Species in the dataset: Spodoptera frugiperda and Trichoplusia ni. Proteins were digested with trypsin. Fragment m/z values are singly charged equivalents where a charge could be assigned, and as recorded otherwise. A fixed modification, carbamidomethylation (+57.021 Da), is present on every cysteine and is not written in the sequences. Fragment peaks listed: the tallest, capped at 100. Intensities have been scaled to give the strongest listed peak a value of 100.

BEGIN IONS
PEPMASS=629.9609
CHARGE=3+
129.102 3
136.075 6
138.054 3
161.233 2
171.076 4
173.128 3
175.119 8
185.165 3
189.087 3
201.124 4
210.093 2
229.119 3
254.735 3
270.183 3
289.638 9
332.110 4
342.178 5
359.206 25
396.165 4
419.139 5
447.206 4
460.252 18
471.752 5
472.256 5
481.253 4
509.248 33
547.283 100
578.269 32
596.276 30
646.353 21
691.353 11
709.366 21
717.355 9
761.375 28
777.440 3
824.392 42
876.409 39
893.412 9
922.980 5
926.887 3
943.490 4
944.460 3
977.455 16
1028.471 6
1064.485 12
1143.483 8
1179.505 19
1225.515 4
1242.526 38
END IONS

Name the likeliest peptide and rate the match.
{"HGSNLSLDSTDDVSTPSR": "confident"}

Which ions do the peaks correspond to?
171.076 int(ST-H2O), 173.128 int(LS-CO), 175.119 y1+, 189.087 int(ST), 201.124 int(LS), 229.119 int(LD), 289.638 b6-H2O++, 332.110 int(TDD), 342.178 y3-NH3+, 359.206 y3+, 396.165 b4+, 419.139 int(DSTD), 447.206 b9-H2O++, 460.252 y4+, 481.253 a5+, 509.248 b5+, 547.283 y5+, 578.269 b6-H2O+, 596.276 b6+, 646.353 y6+, 691.353 b7-H2O+, 709.366 b7+, 761.375 y7+, 824.392 b8+, 876.409 y8+, 893.412 b9-H2O+, 977.455 y9+, 1064.485 y10+, 1179.505 y11+, 1242.526 b12+

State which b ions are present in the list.
b4, b5, b6, b7, b8 and b12.